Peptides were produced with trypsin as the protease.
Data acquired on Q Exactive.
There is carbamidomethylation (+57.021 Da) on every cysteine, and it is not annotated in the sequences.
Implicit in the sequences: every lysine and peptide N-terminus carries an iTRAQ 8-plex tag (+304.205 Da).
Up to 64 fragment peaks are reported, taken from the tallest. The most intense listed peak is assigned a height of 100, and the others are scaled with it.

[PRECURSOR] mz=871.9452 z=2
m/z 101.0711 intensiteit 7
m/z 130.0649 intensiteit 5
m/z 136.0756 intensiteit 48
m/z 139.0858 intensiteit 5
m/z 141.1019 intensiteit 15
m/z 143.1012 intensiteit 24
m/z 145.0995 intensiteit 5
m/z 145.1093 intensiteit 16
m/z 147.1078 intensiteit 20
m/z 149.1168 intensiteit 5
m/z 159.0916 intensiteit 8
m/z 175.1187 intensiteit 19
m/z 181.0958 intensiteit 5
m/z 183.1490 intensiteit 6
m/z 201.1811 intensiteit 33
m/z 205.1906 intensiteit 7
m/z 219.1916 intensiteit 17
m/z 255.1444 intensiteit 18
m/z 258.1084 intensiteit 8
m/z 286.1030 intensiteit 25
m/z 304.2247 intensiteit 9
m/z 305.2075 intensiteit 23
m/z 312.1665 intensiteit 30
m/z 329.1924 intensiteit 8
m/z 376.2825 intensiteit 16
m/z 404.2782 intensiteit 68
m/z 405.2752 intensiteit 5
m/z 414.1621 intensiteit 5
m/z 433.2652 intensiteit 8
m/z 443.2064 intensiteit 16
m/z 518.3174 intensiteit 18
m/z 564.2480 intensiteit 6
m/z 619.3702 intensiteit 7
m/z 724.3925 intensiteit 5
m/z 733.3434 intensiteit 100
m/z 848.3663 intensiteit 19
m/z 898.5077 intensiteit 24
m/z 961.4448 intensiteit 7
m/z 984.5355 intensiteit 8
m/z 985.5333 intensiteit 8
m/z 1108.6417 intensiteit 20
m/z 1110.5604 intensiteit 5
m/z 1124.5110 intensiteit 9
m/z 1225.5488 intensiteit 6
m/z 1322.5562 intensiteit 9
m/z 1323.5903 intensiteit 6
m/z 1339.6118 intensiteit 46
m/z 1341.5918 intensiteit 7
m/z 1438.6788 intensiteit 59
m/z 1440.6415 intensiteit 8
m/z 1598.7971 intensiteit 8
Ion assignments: y1 +R 175.12, y3 +GP 329.19, y6 +SWM 733.34, y7 +D 848.37, y8 +I 961.44, y9 +Y 1124.51, y10 +T 1225.55, y11 +N 1339.61, b1 +V 404.28, b2 +N 518.32, b3 +T 619.37, y2-NH3 255.14, y3-NH3 312.17, y4-NH3 443.21, y11-NH3 1322.56, a1 376.28, Imm-Y 136.08, Imm-W 159.09
First choice: VNTYIDSWMGPR
How sure: almost certain
Next best: nothing close
Theoretical neutral mass: 1741.8764 Da
Error: -0.3 ppm
Backbone bonds with an ion: 8 of 11
Species: Ctenopharyngodon idella